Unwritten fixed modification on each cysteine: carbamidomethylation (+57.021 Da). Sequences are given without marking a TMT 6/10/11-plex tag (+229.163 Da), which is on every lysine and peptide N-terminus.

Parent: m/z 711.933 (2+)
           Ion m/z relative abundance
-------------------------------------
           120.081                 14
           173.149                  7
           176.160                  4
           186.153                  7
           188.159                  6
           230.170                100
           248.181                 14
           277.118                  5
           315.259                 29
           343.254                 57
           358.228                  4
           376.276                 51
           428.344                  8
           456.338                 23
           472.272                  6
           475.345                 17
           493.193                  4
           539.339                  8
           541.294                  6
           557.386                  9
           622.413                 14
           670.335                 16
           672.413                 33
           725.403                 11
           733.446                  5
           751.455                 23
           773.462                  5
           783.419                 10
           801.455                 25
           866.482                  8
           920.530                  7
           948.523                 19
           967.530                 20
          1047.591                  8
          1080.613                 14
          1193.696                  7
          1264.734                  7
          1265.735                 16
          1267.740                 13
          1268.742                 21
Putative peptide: LITDEFVK
Reliability: 0.99
Modified residues: only the fixed ones
Calculated mass: 1421.8536 Da
Backbone bonds with an ion: 7 of 7
Precursor neutral mass: 1421.851 Da
Order not fixed by the main ion series: none
Fragment annotation:
376.276: y1
475.345: y2
622.413: y3
751.455: y4
866.482: y5
967.530: y6
1080.613: y7
343.254: b1
456.338: b2
557.386: b3
672.413: b4
801.455: b5
948.523: b6
1047.591: b7
733.446: y4-H2O
315.259: a1
428.344: a2
773.462: a5
920.530: a6
277.118: int EF
493.193: int TDEF
120.081: imm. F
230.170: whole tag

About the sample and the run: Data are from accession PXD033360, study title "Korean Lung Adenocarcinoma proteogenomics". The origin of the sample is Homo sapiens. The digesting enzyme was trypsin. MS2 spectra: HCD, acquired on Q Exactive.